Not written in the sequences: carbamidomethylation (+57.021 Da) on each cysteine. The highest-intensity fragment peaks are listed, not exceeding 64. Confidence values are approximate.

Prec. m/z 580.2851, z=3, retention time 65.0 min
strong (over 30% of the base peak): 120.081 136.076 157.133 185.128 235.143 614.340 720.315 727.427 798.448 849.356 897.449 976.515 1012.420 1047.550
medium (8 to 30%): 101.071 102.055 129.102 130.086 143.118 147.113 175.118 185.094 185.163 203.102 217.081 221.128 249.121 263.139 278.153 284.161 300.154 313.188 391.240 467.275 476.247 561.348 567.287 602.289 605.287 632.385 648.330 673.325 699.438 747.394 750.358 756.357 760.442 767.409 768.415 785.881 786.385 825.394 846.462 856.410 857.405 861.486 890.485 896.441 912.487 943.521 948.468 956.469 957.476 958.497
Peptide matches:
1. RAPAAFIYEDEATER - 0.99
PTMs: none
Molecular formula: C76H115N21O26
Monoisotopic mass: 1737.8322 Da
Matched intensity: 33%
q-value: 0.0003
Neutral mass: 1737.833 Da
Residues the ladder does not order: R1-A2, P3-A5, A12-E14
Fragment assignments:
ion	m/z
y1 +R	175.118
y4 +ATE	476.247
y5 +E	605.287
y6 +D	720.315
y7 +E	849.356
y8 +Y	1012.420
y13++	756.357
b5	467.275
b6 +F	614.340
b7 +I	727.427
b8 +Y	890.485
imm(E)	102.055
imm(F)	120.081
imm(Y)	136.076
Probably mixed in: LADTQAAVIMK, 2+, precursor 580.83. Ions: y1 147.113, b2 185.128, y2 278.153, b3 300.154, y3 391.240, y7 760.442, y8 861.486, y9 976.515, y10 1047.550

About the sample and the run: Protein digestion was performed with trypsin. Mass spectrometer: Orbitrap Exploris 480. Fragmentation method: HCD.